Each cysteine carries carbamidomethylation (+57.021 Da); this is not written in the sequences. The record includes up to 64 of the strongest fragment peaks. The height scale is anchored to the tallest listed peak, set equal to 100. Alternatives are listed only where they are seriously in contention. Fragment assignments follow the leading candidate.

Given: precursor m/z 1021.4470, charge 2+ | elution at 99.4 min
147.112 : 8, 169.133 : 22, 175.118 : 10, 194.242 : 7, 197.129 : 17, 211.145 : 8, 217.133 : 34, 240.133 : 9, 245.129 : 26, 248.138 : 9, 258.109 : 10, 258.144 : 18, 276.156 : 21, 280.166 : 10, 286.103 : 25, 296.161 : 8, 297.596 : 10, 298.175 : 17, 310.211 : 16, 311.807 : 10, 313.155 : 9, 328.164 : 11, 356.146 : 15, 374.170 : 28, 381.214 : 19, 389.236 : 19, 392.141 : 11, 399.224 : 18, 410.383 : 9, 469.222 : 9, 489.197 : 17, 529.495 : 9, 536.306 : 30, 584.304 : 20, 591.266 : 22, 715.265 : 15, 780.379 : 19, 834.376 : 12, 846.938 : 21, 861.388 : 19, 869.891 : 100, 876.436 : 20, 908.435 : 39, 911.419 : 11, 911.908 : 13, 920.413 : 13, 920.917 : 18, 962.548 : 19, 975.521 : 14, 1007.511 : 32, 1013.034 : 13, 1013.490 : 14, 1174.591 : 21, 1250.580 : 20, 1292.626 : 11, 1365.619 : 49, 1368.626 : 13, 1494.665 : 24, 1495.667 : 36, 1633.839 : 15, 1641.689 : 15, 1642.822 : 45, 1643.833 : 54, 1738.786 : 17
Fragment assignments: 147.112 is y1 | 276.156 is y2 | 389.236 is y3 | 536.306 is y4 | 780.379 is y6 | 908.435 is y7 | 1007.511 is y8 | 1250.580 is y10 | 1365.619 is y11 | 1494.665 is y12 | 1738.786 is y14 | 869.891 is y14(2+) | 920.413 is y15(2+) | 258.144 is y2-H2O | 861.388 is y14-NH3(2+) | 911.419 is y15-H2O(2+) | 911.908 is y15-NH3(2+) | 286.103 is b3-H2O | 374.170 is int(PFE) | 489.197 is int(PFED) | 920.917 is y15(2+) isotope | 1495.667 is y12 isotope
Proposed peptides:
#1 DSTPFEDNEVQDEFLEK (0.99)
PTMs: none
Formula: C88H128N20O36
Calculated monoisotopic mass: 2040.8800 Da
Intensity explained: 46%
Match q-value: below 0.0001
Source protein: Tyrosine-protein kinase BAZ1B (Baz1b, Q9Z277)
Position in protein: 716-732
Organism: Mus musculus
Precursor neutral mass: 2040.879 Da
Order not fixed by the main ion series: D1-S2, P4-F5, N8-E9, D12-E13

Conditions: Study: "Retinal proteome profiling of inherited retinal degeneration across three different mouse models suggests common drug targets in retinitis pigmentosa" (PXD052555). The sample material stems from Mus musculus. Sample details: material: retina; genotype: wild type; health: healthy; time: postnatal day 38; setting: dark rearing to postnatal day 28, then cyclic light rearing for 9 days; sex: female. The protease used was trypsin. Mass spectrometer: Q Exactive. Fragmentation method: HCD.